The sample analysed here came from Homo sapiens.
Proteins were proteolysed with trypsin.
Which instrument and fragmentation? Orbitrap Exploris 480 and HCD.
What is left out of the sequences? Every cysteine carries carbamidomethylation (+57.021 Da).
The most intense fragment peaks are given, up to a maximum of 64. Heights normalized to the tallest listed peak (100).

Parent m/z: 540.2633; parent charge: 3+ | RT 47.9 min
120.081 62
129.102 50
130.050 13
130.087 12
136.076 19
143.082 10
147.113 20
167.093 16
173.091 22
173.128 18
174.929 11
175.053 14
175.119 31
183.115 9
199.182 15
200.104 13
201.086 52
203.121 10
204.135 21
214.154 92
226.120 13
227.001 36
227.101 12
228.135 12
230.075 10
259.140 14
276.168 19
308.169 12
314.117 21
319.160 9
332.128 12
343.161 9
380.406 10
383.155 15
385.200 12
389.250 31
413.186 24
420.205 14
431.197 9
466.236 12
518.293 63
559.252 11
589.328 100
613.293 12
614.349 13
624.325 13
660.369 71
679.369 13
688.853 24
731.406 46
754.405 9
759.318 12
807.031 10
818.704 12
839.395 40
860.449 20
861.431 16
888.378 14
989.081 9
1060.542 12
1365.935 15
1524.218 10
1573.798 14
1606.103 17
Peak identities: y1 +R = 175.12, y2 +T = 276.17, y3 +I = 389.25, y4 +E = 518.29, y5 +A = 589.33, y6 +A = 660.37, y7 +A = 731.41, y8 +E = 860.45, y10 +AE = 1060.54, b2 +EA = 201.09, b3 +M = 332.13, b4 +V = 431.20, b5 +Q = 559.25, b8 +AEE = 888.38, y2-17 = 259.14, b3-18 = 314.12, b4-18 = 413.19, a2 = 173.09, int AA = 143.08, int QA = 200.10, int VQ = 228.14, int EAAA = 343.16
Interpretation: EAMVQAEEAAAEITR
Conf.: confident
Chemical formula: C66H111N19O26S | Calculated monoisotopic mass: 1617.7668 Da | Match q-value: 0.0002 | From protein: Nucleolar protein 56 (NOP56, O00567) | Residues: 423-437